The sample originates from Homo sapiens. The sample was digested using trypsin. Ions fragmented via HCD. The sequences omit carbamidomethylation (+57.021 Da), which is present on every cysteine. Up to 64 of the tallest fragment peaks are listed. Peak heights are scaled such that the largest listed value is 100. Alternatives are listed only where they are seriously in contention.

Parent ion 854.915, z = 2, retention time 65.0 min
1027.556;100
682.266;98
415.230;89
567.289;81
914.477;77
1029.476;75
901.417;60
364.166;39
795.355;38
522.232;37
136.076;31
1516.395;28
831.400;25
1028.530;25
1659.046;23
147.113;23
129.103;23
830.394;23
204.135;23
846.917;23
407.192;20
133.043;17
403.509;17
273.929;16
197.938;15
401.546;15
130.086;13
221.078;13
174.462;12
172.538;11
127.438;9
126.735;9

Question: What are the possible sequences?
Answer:
1. (pyro)-QRAVELSFICGTCGK (confidence 0.99)

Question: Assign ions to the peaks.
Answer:
129.103,y1-H2O
130.086,y1-NH3
133.043,imm. C(cam)
147.113,y1
204.135,y2
364.166,y3
522.232,y5
567.289,b5
682.266,y6
795.355,y7
914.477,b8
1027.556,b9

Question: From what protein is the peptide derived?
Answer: Zinc finger protein 707 (ZNF707, Q96C28), residues 169 to 183.